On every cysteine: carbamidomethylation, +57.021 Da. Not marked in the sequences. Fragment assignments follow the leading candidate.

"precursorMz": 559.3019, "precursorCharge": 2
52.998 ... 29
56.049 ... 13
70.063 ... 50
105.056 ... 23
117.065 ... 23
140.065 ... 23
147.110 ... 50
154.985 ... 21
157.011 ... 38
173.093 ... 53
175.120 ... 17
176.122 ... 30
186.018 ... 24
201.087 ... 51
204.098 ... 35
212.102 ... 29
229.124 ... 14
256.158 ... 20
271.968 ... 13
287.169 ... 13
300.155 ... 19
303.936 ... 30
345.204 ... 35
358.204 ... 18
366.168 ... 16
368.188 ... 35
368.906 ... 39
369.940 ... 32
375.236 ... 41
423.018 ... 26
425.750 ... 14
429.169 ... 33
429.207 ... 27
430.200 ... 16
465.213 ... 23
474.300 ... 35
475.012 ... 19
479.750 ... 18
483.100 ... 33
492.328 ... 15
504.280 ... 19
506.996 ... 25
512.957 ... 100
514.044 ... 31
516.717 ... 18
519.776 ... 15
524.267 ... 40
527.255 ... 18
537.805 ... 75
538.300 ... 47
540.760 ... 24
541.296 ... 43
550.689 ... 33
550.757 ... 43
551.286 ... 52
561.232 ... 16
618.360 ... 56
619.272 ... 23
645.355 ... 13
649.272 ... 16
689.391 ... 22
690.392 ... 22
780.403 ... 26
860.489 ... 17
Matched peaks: 175.120: y1, 375.236: y3, 474.300: y4, 618.360: y6, 689.391: y7, 345.204: y7++, 860.489: y8, 201.087: b2, 429.207: b4, 358.204: y3-NH3, 173.093: a2
Ranking: {"AEGK[+43.0058]AGSVTVR": "very likely, 90%"}
Mods: carbamylation on K4
Calculated monoisotopic mass: 1116.5887 Da
Precursor mass error: +0.5 ppm
Bond coverage: 7 of 10
Measured neutral mass: 1116.589 Da
Stretches of unproven order: A1-E2, G6-S7, T9-V10

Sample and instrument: Species of origin: Haloferax mediterranei ATCC 33500. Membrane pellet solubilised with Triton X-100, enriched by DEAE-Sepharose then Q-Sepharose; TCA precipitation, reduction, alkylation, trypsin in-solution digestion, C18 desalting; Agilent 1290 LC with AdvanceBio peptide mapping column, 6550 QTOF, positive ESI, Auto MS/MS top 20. Digestion protease: trypsin. Fragmented by CID.